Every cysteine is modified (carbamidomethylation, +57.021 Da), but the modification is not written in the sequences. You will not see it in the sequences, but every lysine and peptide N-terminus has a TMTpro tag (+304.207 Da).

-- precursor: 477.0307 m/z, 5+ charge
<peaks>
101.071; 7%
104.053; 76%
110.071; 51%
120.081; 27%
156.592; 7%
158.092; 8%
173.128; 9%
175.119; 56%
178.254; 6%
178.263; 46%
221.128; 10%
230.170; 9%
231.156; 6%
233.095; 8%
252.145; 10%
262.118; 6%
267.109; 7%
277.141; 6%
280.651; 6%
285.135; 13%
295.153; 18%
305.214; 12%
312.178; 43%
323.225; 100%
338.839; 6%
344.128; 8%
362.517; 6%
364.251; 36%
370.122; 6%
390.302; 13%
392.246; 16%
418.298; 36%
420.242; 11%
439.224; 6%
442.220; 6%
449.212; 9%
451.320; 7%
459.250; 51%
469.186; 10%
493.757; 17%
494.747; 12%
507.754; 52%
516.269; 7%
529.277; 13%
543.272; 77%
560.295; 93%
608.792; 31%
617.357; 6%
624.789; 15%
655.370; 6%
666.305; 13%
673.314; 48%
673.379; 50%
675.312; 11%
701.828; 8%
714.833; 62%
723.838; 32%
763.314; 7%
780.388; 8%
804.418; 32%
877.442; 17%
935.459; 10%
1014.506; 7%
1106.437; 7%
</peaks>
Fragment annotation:
- y1 +R, 175.119
- y2 +H, 312.178
- y2 2+, 156.592
- y3 +F, 459.250
- y4 +T, 560.295
- y4 2+, 280.651
- y5 +L, 673.379
- y6 +M, 804.418
- y7 +M, 935.459
- b3 +PSQ, 617.357
- b5 +ME, 877.442
- b6 +H, 1014.506
- b6 2+, 507.754
- b7 2+ +A, 543.272
- b8 2+ +M, 608.792
- b9 2+ +E, 673.314
- b10 2+ +T, 723.838
- y1-NH3, 158.092
- y2-NH3, 295.153
- y3-NH3, 442.220
- y5-H2O, 655.370
- y11-H2O 2+, 675.312
- b10-H2O 2+, 714.833
- internal TM, 233.095
- internal EH, 267.109
- internal FH, 285.135
- internal MEHA, 469.186
- immonium Q, 101.071
- immonium M, 104.053
- immonium H, 110.071
- immonium F, 120.081
- tag ion, 305.214
Proposed sequence: PSQMEHAMETMMLTFHR (99%)
Modified residues: only the fixed ones; Formula: C95[13C]7H162N26[15N]2O29S4; Precursor error: +2.1 ppm; Share of listed intensity explained: 66%; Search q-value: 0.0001; Protein: Protein S100-A10 (S100a10, P08207); Location: 2-18; Neutral mass: 2380.117 Da; Residues whose order the peaks leave open: P1-Q3, M4-E5

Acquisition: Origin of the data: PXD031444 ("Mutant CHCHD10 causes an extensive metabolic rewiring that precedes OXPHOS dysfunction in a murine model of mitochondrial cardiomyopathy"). The sample was taken from Mus musculus. Sample conditions: material: heart. Peptides were produced with trypsin as the protease. Instrument = Orbitrap Fusion Lumos; fragmentation = HCD.